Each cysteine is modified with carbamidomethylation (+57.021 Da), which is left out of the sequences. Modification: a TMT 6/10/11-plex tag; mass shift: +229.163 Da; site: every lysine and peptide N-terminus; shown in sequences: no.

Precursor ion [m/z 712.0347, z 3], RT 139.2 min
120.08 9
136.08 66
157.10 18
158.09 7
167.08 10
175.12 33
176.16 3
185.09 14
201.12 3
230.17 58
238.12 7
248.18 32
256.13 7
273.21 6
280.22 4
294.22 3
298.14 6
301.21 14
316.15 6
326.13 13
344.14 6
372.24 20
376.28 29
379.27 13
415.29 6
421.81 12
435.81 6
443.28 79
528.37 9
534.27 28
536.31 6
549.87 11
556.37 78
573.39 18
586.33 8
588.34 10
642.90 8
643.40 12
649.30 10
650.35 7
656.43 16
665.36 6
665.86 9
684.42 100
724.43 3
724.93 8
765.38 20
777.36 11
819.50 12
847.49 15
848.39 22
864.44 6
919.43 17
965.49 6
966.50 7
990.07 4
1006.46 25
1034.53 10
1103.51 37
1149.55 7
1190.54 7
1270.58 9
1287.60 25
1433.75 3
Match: AAALQYPSPSAAQDMVER (confidence 0.99)
Modifications: only the fixed ones
Chemical formula: C89[13C]4H149N24[15N]O30S
Explained intensity: 71%
Bond coverage: 15 of 17
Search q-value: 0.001
Order not fixed by the main ion series: M15-E17
Interpreted peaks:
ion	m/z
imm. Y	136.08
int. PS-CO	157.10
y1-NH3	158.09
int. PS-H2O	167.08
y1	175.12
int. PS	185.09
whole tag	230.17
int. PSA-H2O	238.12
int. PSA	256.13
a1	273.21
b1	301.21
y5-H2O^2+	316.15
b2	372.24
a3	415.29
b3	443.28
a4	528.37
y4	534.27
b4	556.37
y5	649.30
a5	656.43
b5	684.42
y6	777.36
a6	819.50
b6	847.49
y7	848.39
y8	919.43
y9	1006.46
y10	1103.51
y11	1190.54
y12-NH3	1270.58
y12	1287.60

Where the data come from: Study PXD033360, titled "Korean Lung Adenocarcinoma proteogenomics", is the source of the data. This one is from Homo sapiens. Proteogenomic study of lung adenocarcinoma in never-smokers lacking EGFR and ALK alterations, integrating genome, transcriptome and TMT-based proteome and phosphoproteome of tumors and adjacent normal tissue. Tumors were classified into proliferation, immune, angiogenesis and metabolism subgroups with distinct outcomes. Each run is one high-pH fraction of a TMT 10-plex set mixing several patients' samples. The digest was prepared with trypsin. How were the spectra acquired? On Q Exactive, using HCD.